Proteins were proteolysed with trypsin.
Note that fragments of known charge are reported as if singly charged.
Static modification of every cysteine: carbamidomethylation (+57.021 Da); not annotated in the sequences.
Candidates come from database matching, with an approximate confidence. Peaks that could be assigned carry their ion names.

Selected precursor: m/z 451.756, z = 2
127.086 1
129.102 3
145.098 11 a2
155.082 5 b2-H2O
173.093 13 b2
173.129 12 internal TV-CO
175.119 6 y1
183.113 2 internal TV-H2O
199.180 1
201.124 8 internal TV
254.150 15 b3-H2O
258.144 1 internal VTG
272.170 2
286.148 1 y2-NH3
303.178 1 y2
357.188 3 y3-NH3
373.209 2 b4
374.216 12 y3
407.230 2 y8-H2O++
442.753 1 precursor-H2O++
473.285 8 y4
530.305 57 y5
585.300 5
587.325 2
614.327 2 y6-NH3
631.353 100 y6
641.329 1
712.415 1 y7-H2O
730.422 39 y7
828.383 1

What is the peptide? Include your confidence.
ATVTGVAQR (high, 99%)

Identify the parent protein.
Protein ERGIC-53 (LOC113500159, A0A7E5W8Y5, Trichoplusia ni), residues 440 to 448.

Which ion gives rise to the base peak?
At m/z 631.353: y6, corresponding to the last 6 residues (TGVAQR), charge 1+.

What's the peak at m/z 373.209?
The ion b4 accounts for m/z 373.209: the first 4 residues (ATVT), charge 1+.